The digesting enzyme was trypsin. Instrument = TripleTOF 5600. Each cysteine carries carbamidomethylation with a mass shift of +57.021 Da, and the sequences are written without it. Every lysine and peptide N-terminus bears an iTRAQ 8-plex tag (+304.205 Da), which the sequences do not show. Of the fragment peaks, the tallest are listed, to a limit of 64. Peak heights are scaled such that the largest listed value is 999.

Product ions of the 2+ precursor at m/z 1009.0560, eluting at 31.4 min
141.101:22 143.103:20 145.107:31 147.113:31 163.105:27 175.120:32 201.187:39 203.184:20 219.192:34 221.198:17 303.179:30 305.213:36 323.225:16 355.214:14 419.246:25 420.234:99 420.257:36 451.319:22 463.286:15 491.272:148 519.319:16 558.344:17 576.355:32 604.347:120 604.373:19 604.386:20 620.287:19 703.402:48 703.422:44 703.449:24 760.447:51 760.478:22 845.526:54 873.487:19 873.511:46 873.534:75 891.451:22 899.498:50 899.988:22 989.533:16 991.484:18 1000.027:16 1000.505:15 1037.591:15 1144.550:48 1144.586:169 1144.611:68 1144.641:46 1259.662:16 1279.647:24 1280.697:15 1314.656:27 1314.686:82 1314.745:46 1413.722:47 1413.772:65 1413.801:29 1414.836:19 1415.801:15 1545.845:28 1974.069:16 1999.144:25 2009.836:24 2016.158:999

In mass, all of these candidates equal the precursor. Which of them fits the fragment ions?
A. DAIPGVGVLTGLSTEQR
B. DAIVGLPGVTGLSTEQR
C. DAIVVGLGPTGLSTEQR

B.

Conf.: very strong
Peak labels:
1144.586 y11
491.272 b2
604.347 b3
420.234 b1
1314.686 y13
873.534 b6
1413.772 y14
760.447 b5
703.422 b4
305.213 whole tag
175.120 y1
576.355 a3
303.179 y2
891.451 y8
620.287 y5
463.286 a2